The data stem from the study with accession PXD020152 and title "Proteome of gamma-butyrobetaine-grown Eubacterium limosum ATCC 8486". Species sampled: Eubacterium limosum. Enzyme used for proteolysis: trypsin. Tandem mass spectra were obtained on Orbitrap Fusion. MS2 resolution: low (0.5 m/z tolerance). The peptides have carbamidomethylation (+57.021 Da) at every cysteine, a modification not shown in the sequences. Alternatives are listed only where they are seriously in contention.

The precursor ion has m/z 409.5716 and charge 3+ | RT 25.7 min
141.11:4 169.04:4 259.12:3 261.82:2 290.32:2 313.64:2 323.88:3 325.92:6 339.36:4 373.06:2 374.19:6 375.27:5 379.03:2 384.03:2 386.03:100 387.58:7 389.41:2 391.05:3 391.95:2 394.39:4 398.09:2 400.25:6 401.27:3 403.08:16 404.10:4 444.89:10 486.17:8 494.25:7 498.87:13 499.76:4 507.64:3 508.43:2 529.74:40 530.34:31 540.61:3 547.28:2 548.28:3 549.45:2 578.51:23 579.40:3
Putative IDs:
- APAVLEEIKEK 99%
Mods: none
Theoretical neutral mass: 1225.6918 Da
Intensity explained: 58%
Measured neutral mass: 1225.693 Da
Order taken from the database: L5-K11
Fragment assignments: 141.11 is a2, 169.04 is b2, 386.03 is y10+++, 403.08 is b8-H2O++, 444.89 is y7++, 494.25 is y8++, 529.74 is y9++, 578.51 is y10++